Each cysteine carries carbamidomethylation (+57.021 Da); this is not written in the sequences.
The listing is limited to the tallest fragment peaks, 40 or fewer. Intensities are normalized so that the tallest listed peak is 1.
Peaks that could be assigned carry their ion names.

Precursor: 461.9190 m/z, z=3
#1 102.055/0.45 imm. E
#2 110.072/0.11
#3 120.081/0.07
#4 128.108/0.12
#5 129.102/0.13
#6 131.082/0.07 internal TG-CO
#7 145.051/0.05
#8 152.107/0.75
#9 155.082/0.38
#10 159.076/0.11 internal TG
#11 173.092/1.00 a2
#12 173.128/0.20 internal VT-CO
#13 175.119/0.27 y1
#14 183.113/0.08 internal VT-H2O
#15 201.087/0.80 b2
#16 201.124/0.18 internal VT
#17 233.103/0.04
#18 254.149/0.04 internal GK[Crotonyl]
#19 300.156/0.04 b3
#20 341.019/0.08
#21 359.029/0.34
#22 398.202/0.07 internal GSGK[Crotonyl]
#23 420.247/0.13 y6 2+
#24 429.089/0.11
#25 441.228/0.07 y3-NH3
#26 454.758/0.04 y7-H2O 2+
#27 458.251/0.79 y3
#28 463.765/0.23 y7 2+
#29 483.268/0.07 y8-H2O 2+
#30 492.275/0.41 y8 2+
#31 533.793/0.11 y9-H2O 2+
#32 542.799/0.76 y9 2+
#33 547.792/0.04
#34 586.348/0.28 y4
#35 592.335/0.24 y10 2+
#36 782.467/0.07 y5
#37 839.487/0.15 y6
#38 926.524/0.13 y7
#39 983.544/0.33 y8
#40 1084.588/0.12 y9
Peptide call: AEVTGSGK[Crotonyl]KPWR (very high, 98%)
Modified residues: crotonylation on K8
Chemical formula: C62H98N18O18
Mass error: +3.3 ppm
Matched intensity: 77%
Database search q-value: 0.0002
Organism: Escherichia coli
Measured neutral mass: 1382.735 Da
Stretches of unproven order: A1-E2, P10-W11

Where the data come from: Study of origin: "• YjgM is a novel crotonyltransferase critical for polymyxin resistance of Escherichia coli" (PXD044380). The material is from Escherichia coli. Digest: trypsin. The peptide ions were fragmented by HCD; the mass spectrometer was Q Exactive.